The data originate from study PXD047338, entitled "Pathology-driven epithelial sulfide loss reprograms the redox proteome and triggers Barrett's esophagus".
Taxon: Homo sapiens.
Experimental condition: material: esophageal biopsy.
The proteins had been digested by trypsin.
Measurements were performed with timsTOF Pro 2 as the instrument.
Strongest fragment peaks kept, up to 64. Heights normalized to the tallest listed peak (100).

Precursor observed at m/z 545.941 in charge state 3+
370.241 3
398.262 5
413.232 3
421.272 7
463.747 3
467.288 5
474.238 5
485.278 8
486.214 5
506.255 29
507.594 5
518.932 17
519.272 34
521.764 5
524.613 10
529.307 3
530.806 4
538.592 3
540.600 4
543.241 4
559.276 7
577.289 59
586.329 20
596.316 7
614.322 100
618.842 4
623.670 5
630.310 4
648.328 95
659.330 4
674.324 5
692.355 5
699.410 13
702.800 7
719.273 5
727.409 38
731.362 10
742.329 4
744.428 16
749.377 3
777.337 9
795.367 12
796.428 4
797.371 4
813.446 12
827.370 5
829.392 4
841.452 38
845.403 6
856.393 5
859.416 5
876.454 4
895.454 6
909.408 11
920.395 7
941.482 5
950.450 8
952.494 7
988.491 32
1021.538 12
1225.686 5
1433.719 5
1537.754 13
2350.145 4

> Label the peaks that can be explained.
y4 (506.26) | y5 +A (577.29) | y6 +A (648.33) | y7 +M[Oxidation] (795.37) | y8 +N (909.41) | b4 (485.28) | b5 +E (614.32) | b6 +I (727.41) | b7 +N (841.45) | b8 +M[Oxidation] (988.49) | b13²⁺ (731.36) | y5-H2O (559.28) | y6-H2O (630.31) | b5-H2O (596.32) | a5 (586.33) | a6 (699.41)

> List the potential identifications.
RLQSEINM[Oxidation]AATETR (prob. 99%)

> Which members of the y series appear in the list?
y4, y5, y6, y7 and y8.